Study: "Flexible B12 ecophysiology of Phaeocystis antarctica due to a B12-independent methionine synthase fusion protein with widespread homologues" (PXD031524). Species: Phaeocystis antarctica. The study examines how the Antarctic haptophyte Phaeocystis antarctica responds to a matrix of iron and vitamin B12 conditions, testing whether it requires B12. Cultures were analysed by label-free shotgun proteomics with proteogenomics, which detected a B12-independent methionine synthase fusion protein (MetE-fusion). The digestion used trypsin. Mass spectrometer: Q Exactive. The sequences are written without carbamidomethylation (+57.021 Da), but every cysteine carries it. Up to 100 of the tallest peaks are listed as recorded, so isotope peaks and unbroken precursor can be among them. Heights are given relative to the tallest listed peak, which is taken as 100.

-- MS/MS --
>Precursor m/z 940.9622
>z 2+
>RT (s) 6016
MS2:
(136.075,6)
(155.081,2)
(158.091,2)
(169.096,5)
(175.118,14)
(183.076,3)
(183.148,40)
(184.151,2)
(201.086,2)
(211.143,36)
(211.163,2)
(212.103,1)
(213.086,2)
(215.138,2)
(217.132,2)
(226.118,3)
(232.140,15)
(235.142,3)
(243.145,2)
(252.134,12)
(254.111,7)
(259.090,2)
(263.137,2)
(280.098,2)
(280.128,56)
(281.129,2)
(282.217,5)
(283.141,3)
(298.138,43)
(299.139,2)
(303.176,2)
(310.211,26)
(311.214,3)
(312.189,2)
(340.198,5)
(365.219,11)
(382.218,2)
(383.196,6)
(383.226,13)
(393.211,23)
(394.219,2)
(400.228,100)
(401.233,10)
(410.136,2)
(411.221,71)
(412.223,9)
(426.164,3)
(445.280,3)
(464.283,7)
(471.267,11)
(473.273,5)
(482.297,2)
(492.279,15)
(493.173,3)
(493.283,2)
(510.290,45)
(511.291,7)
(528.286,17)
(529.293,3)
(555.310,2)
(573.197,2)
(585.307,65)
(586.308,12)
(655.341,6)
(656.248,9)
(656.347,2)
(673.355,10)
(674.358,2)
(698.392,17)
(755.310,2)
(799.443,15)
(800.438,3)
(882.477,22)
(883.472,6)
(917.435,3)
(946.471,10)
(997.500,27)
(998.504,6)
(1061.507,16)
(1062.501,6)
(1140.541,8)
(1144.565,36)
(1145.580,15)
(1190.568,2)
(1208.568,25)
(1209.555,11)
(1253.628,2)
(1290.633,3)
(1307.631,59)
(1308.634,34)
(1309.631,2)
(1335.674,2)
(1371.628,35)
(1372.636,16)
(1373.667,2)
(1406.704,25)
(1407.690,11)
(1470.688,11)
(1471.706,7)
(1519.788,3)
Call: [+42.0106]-GTPIVYFDM[+15.9949]TIGGAPAGR - very strong
Mods: acetylation on the N-terminus and oxidation on M9 | Calculated monoisotopic mass: 1879.9138 Da | Bonds covered: 16 of 17 | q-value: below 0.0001 | Measured neutral mass: 1879.910 Da
Assigned peaks:
  400.23 y4
  411.22 b4
  585.31 y7
  1307.63 y13-CH4SO
  280.13 b3-H2O
  510.29 b5
  298.14 b3
  183.15 int PI-CO
  211.14 int PI
  1144.57 y12-CH4SO
  1371.63 y13
  1308.63 y13-CH4SO 13C
  997.50 y11-CH4SO
  310.21 int PIV
  1208.57 y12
  1406.70 y14-CH4SO
  393.21 b4-H2O
  882.48 y10-CH4SO
  698.39 y8
  528.29 y6
  1372.64 y13 13C
  1061.51 y11
  232.14 y2
  492.28 b5-H2O
  799.44 y9
  175.12 y1
  383.23 a4
  586.31 y7 13C
  471.27 y5
  1470.69 y14
  946.47 y10
  673.36 b6
  401.23 y4 13C
  412.22 b4 13C
  511.29 b5 13C
  655.34 b6-H2O
  136.08 imm Y
  998.50 y11-CH4SO 13C
  1062.50 y11 13C
  169.10 int AP
  473.27 int PIVY
  283.14 int GGAP
  917.44 b8-H2O
  529.29 y6 13C
  226.12 int GAP
  311.21 int PIV 13C
  1519.79 y15-CH4SO
  183.08 b2-H2O
  426.16 int YFD
  235.14 int VY-CO
  303.18 y3
  1309.63 y13-CH4SO 13C2
  299.14 b3 13C
  1190.57 y12-H2O
  201.09 b2
  263.14 int VY
  281.13 b3-H2O 13C
  394.22 b4-H2O 13C
  312.19 int TPI
  656.35 b6-H2O 13C
  674.36 b6 13C
  493.28 b5-H2O 13C
  573.20 int YFDM[+15.9949]
  158.09 y1-NH3
  482.30 a5
  410.14 int FDM[+15.9949]
  184.15 int PI-CO 13C
  215.14 int TI
  382.22 y4-H2O